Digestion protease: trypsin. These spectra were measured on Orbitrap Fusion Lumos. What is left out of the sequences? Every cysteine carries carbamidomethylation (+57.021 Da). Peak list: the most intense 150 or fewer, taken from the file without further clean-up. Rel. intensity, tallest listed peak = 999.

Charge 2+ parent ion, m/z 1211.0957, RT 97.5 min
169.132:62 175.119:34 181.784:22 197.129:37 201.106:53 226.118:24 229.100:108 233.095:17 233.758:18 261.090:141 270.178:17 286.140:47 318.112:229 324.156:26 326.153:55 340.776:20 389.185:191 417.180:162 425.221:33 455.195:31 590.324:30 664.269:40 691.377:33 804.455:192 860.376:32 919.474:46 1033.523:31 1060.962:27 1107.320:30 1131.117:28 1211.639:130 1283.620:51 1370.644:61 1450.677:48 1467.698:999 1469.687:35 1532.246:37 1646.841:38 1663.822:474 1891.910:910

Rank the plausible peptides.
MEGVIPMPVPSSYNDITASASVR (99%)

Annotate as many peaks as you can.
y14 = 1467.698 | y18 = 1891.910 | y16 = 1663.822 | b3 = 318.112 | y8 = 804.455 | a4 = 389.185 | b4 = 417.180 | b2 = 261.090 | internal PM = 229.100 | internal PV-28 = 169.132 | y13 = 1370.644 | internal PMP = 326.153 | internal PM-28 = 201.106 | y12 = 1283.620 | y14-17 = 1450.677 | internal EGV = 286.140 | y9 = 919.474 | internal PV = 197.129 | y1 = 175.119 | internal PMPV = 425.221 | y7 = 691.377 | y10 = 1033.523 | y6 = 590.324 | a2 = 233.095 | internal GVI = 270.178

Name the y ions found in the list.
y1, y6, y7, y8, y9, y10, y12, y13, y14, y16 and y18.